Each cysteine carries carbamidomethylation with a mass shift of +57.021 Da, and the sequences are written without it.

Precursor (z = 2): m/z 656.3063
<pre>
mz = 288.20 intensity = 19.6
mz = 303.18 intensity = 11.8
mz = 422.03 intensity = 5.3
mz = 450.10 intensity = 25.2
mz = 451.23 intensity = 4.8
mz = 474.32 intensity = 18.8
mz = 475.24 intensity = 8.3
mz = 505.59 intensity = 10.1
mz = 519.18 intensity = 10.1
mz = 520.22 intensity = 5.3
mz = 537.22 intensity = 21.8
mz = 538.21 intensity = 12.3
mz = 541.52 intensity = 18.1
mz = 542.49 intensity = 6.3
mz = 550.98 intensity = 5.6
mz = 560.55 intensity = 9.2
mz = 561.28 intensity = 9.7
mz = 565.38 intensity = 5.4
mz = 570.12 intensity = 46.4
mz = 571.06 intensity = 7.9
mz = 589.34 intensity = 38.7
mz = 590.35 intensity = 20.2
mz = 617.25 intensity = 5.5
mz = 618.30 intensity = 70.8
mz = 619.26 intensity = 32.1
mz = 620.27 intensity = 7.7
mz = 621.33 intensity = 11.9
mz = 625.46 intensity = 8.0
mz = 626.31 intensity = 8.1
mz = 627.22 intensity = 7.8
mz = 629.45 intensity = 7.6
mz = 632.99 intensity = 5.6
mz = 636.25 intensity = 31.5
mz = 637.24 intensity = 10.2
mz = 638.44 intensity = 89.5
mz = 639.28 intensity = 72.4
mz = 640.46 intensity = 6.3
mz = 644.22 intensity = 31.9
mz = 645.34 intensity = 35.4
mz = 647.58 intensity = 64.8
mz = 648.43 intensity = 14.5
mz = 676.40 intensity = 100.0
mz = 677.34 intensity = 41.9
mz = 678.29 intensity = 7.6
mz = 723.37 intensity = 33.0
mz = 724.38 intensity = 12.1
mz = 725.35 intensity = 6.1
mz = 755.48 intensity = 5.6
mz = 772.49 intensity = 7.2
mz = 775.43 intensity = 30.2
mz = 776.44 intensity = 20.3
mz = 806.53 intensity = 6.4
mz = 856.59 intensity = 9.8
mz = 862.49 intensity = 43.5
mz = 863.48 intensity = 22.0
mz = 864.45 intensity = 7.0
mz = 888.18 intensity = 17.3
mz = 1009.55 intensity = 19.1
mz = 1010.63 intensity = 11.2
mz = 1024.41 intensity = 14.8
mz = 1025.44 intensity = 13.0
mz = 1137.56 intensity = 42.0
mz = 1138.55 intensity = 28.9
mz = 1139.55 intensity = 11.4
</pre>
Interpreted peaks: 288.20 -> y2 +LR, 474.32 -> y3 +W, 589.34 -> y4 +D, 676.40 -> y5 +S, 775.43 -> y6 +V, 862.49 -> y7 +S, 1009.55 -> y8 +F, 1138.55 -> y9 +E, 570.12 -> y9(2+), 303.18 -> b2 +[Acetyl]-ME, 450.10 -> b3 +F, 537.22 -> b4 +S, 636.25 -> b5 +V, 723.37 -> b6 +S, 1024.41 -> b8 +DW, 1137.56 -> b9 +L, 519.18 -> b4-H2O, 618.30 -> b5-H2O, 647.58 -> p-H2O(2+), 451.23 -> b3 13C, 619.26 -> b5-H2O 13C, 637.24 -> b5 13C, 677.34 -> y5 13C, 724.38 -> b6 13C, 863.48 -> y7 13C, 1010.63 -> y8 13C, 1139.55 -> y9 13C
Likeliest peptide: [Acetyl]-MEFSVSDWLR, probability 0.99
Modified residues: acetylation on the N-terminus
Molecular formula: C59H86N14O18S
Theoretical neutral mass: 1310.5965 Da
Precursor mass error: +1.2 ppm
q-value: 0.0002
Source protein: Decapping nuclease (CHLRE_07g338400v5, A0A2K3DKC4)
Organism: Chlamydomonas reinhardtii

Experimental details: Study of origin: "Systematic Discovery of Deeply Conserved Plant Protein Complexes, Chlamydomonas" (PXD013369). The biological material was derived from Chlamydomonas reinhardtii. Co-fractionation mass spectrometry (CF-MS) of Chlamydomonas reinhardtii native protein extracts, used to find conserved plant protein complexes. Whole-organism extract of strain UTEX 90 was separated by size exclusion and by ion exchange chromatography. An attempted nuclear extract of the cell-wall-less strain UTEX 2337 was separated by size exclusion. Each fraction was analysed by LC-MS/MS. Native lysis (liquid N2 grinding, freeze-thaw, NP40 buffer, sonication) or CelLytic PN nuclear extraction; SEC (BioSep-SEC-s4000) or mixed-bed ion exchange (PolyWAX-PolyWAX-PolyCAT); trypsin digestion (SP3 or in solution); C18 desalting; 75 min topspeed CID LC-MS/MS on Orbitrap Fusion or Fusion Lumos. Digestion: trypsin. Fragment m/z values are accurate only to about 0.5.